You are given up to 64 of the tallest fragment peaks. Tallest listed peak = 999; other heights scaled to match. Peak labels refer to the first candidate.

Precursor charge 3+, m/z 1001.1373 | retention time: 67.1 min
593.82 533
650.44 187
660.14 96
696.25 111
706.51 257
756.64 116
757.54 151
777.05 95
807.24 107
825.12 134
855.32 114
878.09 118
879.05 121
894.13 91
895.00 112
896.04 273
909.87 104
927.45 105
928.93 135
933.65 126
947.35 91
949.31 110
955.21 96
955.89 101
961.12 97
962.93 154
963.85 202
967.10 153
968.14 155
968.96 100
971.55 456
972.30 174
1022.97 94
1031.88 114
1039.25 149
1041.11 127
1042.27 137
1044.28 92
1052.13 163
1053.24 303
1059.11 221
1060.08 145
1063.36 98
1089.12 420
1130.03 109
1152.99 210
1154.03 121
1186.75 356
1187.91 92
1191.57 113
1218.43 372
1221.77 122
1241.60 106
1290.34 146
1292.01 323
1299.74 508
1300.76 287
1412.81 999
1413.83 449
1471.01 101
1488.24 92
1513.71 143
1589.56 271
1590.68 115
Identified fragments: 696.25 -> y6+, 825.12 -> y7+ +E, 1589.56 -> y14+, 1186.75 -> b8+, 593.82 -> b8++, 1299.74 -> b9+ +L, 1412.81 -> b10+ +I, 1513.71 -> b11+ +T, 1053.24 -> b16++, 1089.12 -> b17++ +A, 1218.43 -> b19++ +EE, 1292.01 -> b20++ +F, 807.24 -> y7-H2O+, 1042.27 -> y9-NH3+, 927.45 -> b14-H2O++, 962.93 -> b15-H2O++, 1187.91 -> b8+ isotope, 1300.76 -> b9+ isotope, 1413.83 -> b10+ isotope, 1590.68 -> y14+ isotope
Rank 1: [iTRAQ8plex]-SGTIFDNFLITNDEAYAEEFGNET, probability 0.90
Chemical formula: C126[13C]7H193N30[15N]O48
Error: +2.7 ppm
Intensity explained: 49%
Bond coverage: 9 of 23
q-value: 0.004
Precursor neutral mass: 3000.390 Da
Termini: one end was not made by the enzyme
Residues whose order the peaks leave open: S1-F8, N12-Y16, G21-T24

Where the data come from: The material is from Rattus rattus. Experimental condition: material: INS-1E insulinoma cells; strain: INS-1E. The proteins were cleaved with trypsin. Instrument and fragmentation method: LTQ Orbitrap Velos, CID. Fragment m/z values are accurate only to about 0.5.